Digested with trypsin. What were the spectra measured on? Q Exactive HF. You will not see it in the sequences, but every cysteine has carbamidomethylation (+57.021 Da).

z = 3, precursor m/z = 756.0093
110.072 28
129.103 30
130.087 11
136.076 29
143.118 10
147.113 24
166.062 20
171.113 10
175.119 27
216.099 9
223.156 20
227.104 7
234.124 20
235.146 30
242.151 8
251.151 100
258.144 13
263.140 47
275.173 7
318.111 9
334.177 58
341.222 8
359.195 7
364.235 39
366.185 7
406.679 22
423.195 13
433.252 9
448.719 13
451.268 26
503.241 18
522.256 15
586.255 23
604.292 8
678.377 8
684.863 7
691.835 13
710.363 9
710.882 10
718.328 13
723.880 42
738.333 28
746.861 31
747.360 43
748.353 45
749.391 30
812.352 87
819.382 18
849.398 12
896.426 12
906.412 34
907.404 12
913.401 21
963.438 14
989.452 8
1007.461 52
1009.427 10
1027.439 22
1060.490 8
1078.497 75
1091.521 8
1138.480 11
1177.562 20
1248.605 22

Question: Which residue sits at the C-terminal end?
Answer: The residue is lysine (K).

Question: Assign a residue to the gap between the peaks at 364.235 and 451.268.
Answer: The peaks are 87.033 apart, matching serine (S) with residue mass 87.032.

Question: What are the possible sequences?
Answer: LHISPSNM[Oxidation]TNQNTPEYM[Oxidation]EK, 0.99

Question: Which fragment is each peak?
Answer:
110.072 immonium H
129.103 y1-H2O+
130.087 y1-NH3+
136.076 immonium Y
147.113 y1+
223.156 a2+
251.151 b2+
258.144 y2-H2O+
359.195 y3-CH4SO+
364.235 b3+
406.679 y6++
423.195 y3+
433.252 b4-H2O+
448.719 b8++
451.268 b4+
522.256 y4-CH4SO+
586.255 y4+
748.353 y6-CH4SO+
749.391 b7+
812.352 y6+
849.398 y7-CH4SO+
896.426 b8+
913.401 y7+
963.438 y8-CH4SO+
1009.427 y8-H2O+
1027.439 y8+
1138.480 y9-NH3+

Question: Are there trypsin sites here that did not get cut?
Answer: None.

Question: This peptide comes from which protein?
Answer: Histone deacetylase 2 (HDAC2, Q92769), residues 344 to 362.